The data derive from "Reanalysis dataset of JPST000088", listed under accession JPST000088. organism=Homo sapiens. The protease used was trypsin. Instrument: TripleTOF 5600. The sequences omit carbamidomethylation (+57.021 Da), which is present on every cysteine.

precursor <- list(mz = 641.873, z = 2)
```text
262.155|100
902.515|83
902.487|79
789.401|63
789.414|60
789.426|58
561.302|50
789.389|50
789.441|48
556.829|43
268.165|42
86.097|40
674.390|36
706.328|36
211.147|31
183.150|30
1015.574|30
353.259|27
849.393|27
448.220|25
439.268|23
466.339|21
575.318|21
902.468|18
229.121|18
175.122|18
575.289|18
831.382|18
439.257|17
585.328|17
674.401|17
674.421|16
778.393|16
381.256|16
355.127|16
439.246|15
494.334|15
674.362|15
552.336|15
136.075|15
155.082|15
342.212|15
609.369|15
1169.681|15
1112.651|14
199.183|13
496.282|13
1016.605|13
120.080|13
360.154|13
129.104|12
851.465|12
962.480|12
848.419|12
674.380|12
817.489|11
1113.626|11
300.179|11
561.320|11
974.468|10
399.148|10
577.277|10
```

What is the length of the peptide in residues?
A total of 12 residues.

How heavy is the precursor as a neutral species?
By the relation M = (m/z − 1.00728) × 2, M is 1281.731 Da.

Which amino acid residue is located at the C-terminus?
Arginine, R.

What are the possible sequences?
LGPLLDILADSR - 99%

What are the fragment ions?
86.10 [immonium L/I], 175.12 [y1], 262.16 [y2], 268.17 [b3], 353.26 [a4], 360.15 [y3-NH3], 381.26 [b4], 439.26 [int. PLLD], 448.22 [y4], 466.34 [a5], 494.33 [b5], 556.83 [y10(2+)], 561.30 [y5], 585.33 [y11(2+)], 609.37 [b6], 674.38 [y6], 789.41 [y7], 902.49 [y8], 1015.57 [y9], 1112.65 [y10]

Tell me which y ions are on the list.
y1, y2, y4, y5, y6, y7, y8, y9, y10 and y11.

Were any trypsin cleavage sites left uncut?
Zero.

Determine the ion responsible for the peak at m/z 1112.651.
The peak at m/z 1112.651 is y10: the last 10 residues (PLLDILADSR), charge 1+.

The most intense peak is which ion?
Assignment for m/z 262.155: y2, i.e. the last 2 residues (SR), charge 1+.